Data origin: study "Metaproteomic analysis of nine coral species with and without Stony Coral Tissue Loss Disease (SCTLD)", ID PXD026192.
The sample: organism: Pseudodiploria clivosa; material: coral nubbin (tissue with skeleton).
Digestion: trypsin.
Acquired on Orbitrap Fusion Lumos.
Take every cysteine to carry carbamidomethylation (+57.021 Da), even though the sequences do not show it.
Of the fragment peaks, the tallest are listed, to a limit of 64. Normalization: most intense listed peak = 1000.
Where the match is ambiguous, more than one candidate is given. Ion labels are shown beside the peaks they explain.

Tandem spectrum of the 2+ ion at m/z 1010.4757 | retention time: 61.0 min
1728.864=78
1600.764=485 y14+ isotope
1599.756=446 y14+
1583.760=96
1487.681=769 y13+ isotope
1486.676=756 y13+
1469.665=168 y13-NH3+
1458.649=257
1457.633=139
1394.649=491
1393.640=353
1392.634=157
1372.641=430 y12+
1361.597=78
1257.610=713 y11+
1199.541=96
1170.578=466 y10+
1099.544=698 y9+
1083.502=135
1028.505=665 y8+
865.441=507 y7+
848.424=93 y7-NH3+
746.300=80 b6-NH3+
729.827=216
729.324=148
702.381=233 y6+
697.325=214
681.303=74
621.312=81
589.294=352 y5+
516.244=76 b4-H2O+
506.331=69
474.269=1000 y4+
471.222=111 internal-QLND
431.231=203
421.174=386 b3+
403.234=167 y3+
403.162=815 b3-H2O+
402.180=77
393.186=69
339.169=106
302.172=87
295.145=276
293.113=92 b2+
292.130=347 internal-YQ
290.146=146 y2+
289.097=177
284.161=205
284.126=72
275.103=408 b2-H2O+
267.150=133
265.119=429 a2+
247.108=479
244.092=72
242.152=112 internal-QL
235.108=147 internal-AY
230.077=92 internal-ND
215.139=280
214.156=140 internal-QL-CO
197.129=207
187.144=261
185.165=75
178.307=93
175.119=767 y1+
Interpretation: EYQLNDSAAYYLN[+0.9840]ALDR [0.99]
PTMs: deamidation on N13
Elemental formula: C89H130N22O32
Theoretical neutral mass: 2018.9222 Da
Precursor error: +7.3 ppm
Share of listed intensity explained: 69%
Bond coverage: 15 of 16
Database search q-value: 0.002
Observed mass: 2018.937 Da
Order taken from the database: E1-Y2